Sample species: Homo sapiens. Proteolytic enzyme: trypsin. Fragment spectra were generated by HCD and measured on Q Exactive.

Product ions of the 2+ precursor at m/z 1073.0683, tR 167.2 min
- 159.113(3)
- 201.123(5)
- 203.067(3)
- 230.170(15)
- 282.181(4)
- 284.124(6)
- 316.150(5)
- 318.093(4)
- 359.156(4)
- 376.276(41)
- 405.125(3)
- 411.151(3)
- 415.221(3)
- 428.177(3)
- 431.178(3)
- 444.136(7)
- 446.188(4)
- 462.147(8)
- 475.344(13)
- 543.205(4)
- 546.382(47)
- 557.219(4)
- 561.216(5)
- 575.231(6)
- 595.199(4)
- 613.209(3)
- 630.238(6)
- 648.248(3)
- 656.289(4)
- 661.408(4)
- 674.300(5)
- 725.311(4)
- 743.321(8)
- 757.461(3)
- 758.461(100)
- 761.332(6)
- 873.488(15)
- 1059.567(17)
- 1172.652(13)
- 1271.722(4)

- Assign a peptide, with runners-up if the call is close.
  #1 ISVGSDSDLVIWDPDAVK[TMT6plex], probability 95%

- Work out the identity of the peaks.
  y5 758.461 | y3 546.382 | y1 376.276 | y7 1059.567 | intact tag 230.170 | y6 873.488 | y8 1172.652 | y2 475.344 | b8-H2O 743.321 | b8 761.332 | PDA internal 284.124 | b2 201.123 | SDL internal 316.150 | y9 1271.722 | DSD internal 318.093 | VGSD internal 359.156 | b3-H2O 282.181 | y4 661.408 | DSDL internal 431.178 | SD internal 203.067 | SDLV internal 415.221 | SDSD internal 405.125

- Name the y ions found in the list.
  y1, y2, y3, y4, y5, y6, y7, y8 and y9.

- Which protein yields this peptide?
  Dihydropyrimidinase-related protein 3 (DPYSL3, Q14195), residues 401 to 418.